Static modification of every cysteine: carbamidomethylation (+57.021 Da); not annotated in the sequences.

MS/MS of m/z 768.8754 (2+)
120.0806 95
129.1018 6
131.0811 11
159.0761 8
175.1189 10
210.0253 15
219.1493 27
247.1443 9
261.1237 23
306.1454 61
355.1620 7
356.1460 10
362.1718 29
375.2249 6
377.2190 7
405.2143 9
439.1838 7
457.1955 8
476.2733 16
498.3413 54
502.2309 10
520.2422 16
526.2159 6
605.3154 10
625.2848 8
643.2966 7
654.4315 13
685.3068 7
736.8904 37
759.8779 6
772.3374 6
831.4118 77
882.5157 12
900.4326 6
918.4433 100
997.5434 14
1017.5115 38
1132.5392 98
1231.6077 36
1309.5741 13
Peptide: SAFVDVSPEETVQ[+0.9840]K (98%)
Chemical formula: C67H105N15O26; Precursor error: +0.5 ppm; Residues whose order the peaks leave open: S1-A2, P8-E9, V12-K14
Labelled peaks:
m/z 375.2249: y3 +VQ[+0.9840]K
m/z 476.2733: y4 +T
m/z 605.3154: y5 +E
m/z 831.4118: y7 +PE
m/z 918.4433: y8 +S
m/z 1017.5115: y9 +V
m/z 1132.5392: y10 +D
m/z 1231.6077: y11 +V
m/z 159.0761: b2 +SA
m/z 306.1454: b3 +F
m/z 405.2143: b4 +V
m/z 520.2422: b5 +D
m/z 129.1018: y1-H2O
m/z 900.4326: y8-H2O
m/z 502.2309: b5-H2O
m/z 131.0811: a2
m/z 377.2190: a4
m/z 759.8779: precursor-H2O 2+
m/z 219.1493: internal FV-CO
m/z 247.1443: internal FV
m/z 356.1460: internal PEE
m/z 362.1718: internal FVD
m/z 457.1955: internal PEET
m/z 685.3068: internal PEETVQ[+0.9840]
m/z 120.0806: immonium F

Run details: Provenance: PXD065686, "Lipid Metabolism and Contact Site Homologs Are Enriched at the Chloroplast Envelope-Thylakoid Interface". Derived from Lathyrus oleraceus. Recorded for this sample: material: chloroplast membrane fraction; extract: sucrose gradient membrane fraction, in-gel tryptic digest. Proteins were proteolysed with trypsin. Spectrometer: Orbitrap Eclipse.